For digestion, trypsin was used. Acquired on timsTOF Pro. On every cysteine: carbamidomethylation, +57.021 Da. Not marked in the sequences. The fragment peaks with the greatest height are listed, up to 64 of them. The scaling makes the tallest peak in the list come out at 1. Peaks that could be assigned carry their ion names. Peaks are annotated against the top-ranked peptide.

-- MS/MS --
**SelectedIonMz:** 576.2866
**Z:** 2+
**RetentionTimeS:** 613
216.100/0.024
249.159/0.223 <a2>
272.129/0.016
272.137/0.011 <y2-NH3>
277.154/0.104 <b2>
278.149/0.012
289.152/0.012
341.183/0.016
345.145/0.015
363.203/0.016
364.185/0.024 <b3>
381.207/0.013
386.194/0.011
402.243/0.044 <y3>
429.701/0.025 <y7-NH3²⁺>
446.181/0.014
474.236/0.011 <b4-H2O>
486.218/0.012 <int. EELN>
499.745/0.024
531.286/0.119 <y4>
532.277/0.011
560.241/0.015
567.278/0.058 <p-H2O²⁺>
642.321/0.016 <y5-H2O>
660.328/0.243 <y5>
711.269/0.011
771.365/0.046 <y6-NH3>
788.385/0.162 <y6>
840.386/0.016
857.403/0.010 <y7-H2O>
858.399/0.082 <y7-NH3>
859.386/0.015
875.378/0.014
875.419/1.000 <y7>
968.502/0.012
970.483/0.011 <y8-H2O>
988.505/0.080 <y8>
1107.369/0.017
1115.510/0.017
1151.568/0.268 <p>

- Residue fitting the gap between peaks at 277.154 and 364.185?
  The observed gap, 87.031, agrees with the residue mass of serine (S), 87.032.

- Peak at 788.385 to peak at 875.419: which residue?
  Difference 87.034, in line with serine (S) (residue mass 87.032).

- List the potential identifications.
  YISQEELNR - 0.99

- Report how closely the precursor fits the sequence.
  Taking 576.2882 as the calculated m/z, the error equals -2.8 ppm.

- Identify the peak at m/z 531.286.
  Peak at m/z 531.286, assigned y4: the last 4 residues (ELNR), charge 1+.

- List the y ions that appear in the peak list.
  y3, y4, y5, y6, y7 and y8.